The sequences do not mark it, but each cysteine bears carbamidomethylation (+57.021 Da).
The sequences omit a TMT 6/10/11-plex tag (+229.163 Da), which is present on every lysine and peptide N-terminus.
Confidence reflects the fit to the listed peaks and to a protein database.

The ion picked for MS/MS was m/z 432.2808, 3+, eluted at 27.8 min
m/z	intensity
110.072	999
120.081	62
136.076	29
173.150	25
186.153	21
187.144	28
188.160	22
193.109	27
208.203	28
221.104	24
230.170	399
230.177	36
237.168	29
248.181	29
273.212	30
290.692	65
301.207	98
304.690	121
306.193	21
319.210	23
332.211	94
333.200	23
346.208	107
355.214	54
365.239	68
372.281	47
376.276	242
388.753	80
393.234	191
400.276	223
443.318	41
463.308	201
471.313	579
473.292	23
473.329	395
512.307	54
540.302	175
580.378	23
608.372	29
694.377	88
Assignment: AVAHTLPK
How sure: 0.99
Mods: only the fixed ones
Chemical formula: C54[13C]8H105N13[15N]2O14
Calculated mass: 1293.8175 Da
Intensity explained: 72%
Bonds covered: 7 of 7
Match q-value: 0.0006
Taxon: Homo sapiens
Neutral mass: 1293.821 Da
Residues the ladder does not order: none
Interpreted peaks: 376.276 y1, 473.329 y2, 237.168 y2^2, 332.211 y7^3, 301.207 b1, 400.276 b2, 471.313 b3, 608.372 b4, 304.690 b4^2, 355.214 b5^2, 346.208 b5-H2O^2, 273.212 a1, 372.281 a2, 443.318 a3, 580.378 a4, 110.072 imm H, 230.170 tag ion

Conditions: Organism(s): Homo sapiens. The sample: run type: fraction series; material: cells; fraction: 6. Protease for the digest: trypsin. MS instrument: Q Exactive HF | fragmentation: HCD.